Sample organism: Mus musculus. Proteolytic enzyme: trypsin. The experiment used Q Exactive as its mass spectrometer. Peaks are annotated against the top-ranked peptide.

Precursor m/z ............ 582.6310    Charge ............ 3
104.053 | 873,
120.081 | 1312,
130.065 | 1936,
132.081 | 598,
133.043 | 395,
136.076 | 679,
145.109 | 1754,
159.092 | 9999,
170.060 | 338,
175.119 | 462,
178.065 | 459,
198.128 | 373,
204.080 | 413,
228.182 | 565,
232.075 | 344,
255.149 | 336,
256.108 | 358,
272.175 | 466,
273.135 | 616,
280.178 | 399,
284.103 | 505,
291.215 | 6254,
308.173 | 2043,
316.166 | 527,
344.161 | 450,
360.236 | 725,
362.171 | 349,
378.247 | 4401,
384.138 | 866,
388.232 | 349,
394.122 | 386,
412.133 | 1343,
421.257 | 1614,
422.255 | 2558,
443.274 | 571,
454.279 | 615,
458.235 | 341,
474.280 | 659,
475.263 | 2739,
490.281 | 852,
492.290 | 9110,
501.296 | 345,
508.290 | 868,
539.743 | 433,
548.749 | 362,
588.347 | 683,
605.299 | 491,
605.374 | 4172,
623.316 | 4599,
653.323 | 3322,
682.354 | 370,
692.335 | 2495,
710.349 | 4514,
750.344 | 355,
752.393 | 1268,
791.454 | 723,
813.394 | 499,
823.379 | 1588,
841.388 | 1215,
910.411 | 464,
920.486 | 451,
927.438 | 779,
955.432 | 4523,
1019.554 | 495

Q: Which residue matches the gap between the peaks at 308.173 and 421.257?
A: The gap equals 113.084 and corresponds to leucine or isoleucine (L/I), which has a residue mass of 113.084.

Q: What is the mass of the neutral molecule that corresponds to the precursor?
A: Applying (m/z − 1.00728) × 3 yields 1744.871 Da.

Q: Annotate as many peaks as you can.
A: 159.092 Imm-W, 492.290 y3, 291.215 y1, 623.316 b4, 955.432 b7, 710.349 b5, 378.247 y2, 605.374 y4, 475.263 y3-NH3, 692.335 b5-H2O, 308.173 b1, 145.109 intact tag, 421.257 b2, 823.379 b6-H2O, 841.388 b6, 104.053 Imm-M, 508.290 b3, 490.281 b3-H2O, 927.438 a7, 360.236 y2-H2O, 791.454 y5, 588.347 y4-NH3, 136.076 Imm-Y, 474.280 y3-H2O, 813.394 a6, 280.178 a1, 682.354 a5

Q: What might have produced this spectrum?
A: [+144.1021]-YISDSMNWLNSK[+144.1021] (0.99)

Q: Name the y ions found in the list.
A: y1, y2, y3, y4 and y5.

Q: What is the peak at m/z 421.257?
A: The ion b2 accounts for m/z 421.257: the first 2 residues (YI), charge 1+.

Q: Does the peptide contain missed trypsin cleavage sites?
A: None.